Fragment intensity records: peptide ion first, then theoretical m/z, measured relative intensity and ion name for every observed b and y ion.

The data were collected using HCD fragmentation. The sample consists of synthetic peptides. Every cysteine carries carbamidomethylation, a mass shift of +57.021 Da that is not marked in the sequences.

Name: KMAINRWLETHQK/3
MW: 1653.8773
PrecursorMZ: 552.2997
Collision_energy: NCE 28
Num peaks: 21
147.113 81 y1
260.143 32 b2
275.171 91 y2
331.180 13 b3
357.708 11 b6²⁺
412.230 32 y3
450.747 6 b7²⁺
507.289 13 b8²⁺
513.278 67 y4
549.296 12 y8²⁺
571.811 23 b9²⁺
606.318 71 y9²⁺
622.334 18 b10²⁺
642.321 37 y5
662.860 94 y10²⁺
690.864 192 b11²⁺
698.378 733 y11²⁺
754.893 117 b12²⁺
763.898 999 y12²⁺
941.484 13 y7
1243.662 7 b10

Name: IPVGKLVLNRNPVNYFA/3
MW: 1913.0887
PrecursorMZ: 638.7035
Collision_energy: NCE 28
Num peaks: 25
211.144 67 b2
237.123 349 y2
310.213 30 b3
354.244 4 b7²⁺
367.234 8 b4
400.187 30 y3
410.786 6 b8²⁺
495.329 26 b5
514.230 11 y4
545.858 12 b10²⁺
602.880 98 b11²⁺
608.413 15 b6
651.406 25 b12²⁺
700.940 175 b13²⁺
707.481 16 b7
757.962 999 b14²⁺
774.438 27 y13²⁺
802.949 11 y14²⁺
820.565 7 b8
839.494 919 b15²⁺
852.483 30 y15²⁺
901.010 51 y16²⁺
913.028 56 b16²⁺
1094.538 7 y9
1204.752 7 b11

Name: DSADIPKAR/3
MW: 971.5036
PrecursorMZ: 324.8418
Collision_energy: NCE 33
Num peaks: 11
175.119 255 y1
203.066 37 b2
236.156 283 y4²⁺
246.156 140 y2
274.103 117 b3
292.698 34 y5²⁺
350.211 26 y6²⁺
374.251 171 y3
471.304 999 y4
584.388 84 y5
699.415 72 y6

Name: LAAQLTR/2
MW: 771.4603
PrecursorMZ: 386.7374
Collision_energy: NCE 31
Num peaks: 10
175.119 226 y1
185.128 383 b2
256.166 24 b3
276.167 72 y2
294.677 23 y5²⁺
330.195 19 y6²⁺
389.251 272 y3
517.309 257 y4
588.346 999 y5
659.383 664 y6

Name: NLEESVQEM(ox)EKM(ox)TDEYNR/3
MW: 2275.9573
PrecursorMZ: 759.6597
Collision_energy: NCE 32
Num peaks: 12
175.119 530 y1
228.134 999 b2
357.177 538 b3
581.268 410 y4
696.295 140 y5
797.342 271 y6
803.330 288 y12²⁺
852.864 145 y13²⁺
896.380 409 y14²⁺
944.378 274 y7
960.901 597 y15²⁺
1025.422 627 y16²⁺

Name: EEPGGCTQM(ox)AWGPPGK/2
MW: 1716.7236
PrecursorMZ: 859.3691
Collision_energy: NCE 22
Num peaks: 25
147.113 2 y1
204.134 2 y2
259.092 14 b2
301.187 12 y3
398.240 75 y4
413.167 2 b4
455.261 103 y5
470.188 4 b5
624.779 6 y11²⁺
630.219 7 b6
641.341 31 y6
653.289 7 y12²⁺
712.378 17 y7
730.326 999 y14²⁺
794.848 7 y15²⁺
987.472 11 y9
1006.360 8 b9
1077.398 10 b10
1088.519 20 y10
1248.550 6 y11
1263.477 25 b11
1305.571 5 y12
1320.498 15 b12
1362.593 3 y13
1459.646 8 y14

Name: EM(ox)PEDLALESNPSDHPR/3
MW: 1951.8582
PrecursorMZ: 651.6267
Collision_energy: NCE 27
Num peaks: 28
175.119 16 y1
205.119 10 y3²⁺
272.172 73 y2
277.085 173 b2
354.675 104 y6²⁺
409.231 77 y3
411.696 11 y7²⁺
455.212 75 y8²⁺
519.734 30 y9²⁺
524.258 18 y4
576.276 54 y10²⁺
611.290 26 y5
611.794 84 y11²⁺
668.336 48 y12²⁺
708.342 255 y6
725.850 83 y13²⁺
731.292 17 b6
790.371 43 y14²⁺
802.329 55 b7
822.385 56 y7
838.897 999 y15²⁺
909.417 104 y8
915.413 18 b8
1038.460 65 y9
1151.544 53 y10
1222.581 24 y11
1335.665 5 y12
1450.692 8 y13

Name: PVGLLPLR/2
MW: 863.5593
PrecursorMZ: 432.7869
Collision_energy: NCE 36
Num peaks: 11
175.119 199 y1
197.128 108 b2
254.150 151 b3
288.203 7 y2
367.234 44 b4
385.256 187 y3
480.318 8 b5
498.340 134 y4
611.424 50 y5
668.445 999 y6
767.514 445 y7

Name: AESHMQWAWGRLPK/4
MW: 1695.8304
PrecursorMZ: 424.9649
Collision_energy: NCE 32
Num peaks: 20
147.113 130 y1
201.087 151 b2
244.166 218 y2
285.690 15 y5²⁺
378.729 181 y6²⁺
414.248 115 y7²⁺
425.178 93 b4
470.580 111 y11³⁺
499.591 76 y12³⁺
507.288 62 y8²⁺
542.605 24 y13³⁺
556.218 43 b5
570.372 787 y5
636.837 135 y10²⁺
684.277 25 b6
705.367 17 y11²⁺
756.452 999 y6
827.489 349 y7
870.356 26 b7
1013.568 105 y8

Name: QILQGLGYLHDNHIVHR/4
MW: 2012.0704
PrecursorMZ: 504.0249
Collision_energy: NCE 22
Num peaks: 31
175.119 27 y1
242.150 251 b2
262.669 34 y4²⁺
312.178 24 y2
343.178 10 y8³⁺
355.234 77 b3
380.872 21 y9³⁺
388.220 94 y6²⁺
411.246 137 y3
435.227 49 y10³⁺
445.733 22 y7²⁺
454.234 222 y11³⁺
491.928 101 y12³⁺
497.256 16 b13³⁺
510.936 999 y13³⁺
514.263 150 y8²⁺
524.330 25 y4
534.951 14 b14³⁺
540.314 31 b5
553.622 368 y14³⁺
570.805 124 y9²⁺
591.317 440 y15³⁺
619.830 15 b11²⁺
629.011 32 y16³⁺
652.336 54 y10²⁺
680.847 366 y11²⁺
710.420 11 b7
737.389 42 y12²⁺
745.381 28 b13²⁺
765.900 218 y13²⁺
829.929 30 y14²⁺